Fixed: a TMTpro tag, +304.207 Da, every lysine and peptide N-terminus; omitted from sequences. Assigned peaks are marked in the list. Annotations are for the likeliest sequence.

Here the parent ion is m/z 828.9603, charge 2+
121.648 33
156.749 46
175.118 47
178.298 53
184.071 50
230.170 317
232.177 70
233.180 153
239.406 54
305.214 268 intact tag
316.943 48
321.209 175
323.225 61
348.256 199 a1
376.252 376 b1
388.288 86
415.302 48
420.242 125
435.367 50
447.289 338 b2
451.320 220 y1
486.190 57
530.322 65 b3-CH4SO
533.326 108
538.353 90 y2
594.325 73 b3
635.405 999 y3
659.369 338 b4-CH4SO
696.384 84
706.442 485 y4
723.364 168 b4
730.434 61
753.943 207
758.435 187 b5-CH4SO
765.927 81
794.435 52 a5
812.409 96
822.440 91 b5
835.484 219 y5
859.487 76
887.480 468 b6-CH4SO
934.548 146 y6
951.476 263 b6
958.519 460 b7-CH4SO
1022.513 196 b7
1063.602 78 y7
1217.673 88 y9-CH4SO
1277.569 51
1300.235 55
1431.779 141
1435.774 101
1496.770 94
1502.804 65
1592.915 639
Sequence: AAM[+15.9949]EVEAPSK - 0.99
PTMs: oxidation on M3 | Elemental formula: C59[13C]14H123N13[15N]4O23S | Calculated monoisotopic mass: 1655.9050 Da | Mass error: +0.7 ppm | Bond coverage: 9 of 9 | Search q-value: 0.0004 | Observed mass: 1655.906 Da

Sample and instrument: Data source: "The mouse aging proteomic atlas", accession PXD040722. Source organism: Mus musculus. Sample details: strain: C57BL/6J; genotype: wild type; mixed in run: ages 6, 15, 24 and 30 months. The peptides result from digestion with trypsin. Data acquired on Orbitrap Fusion Lumos.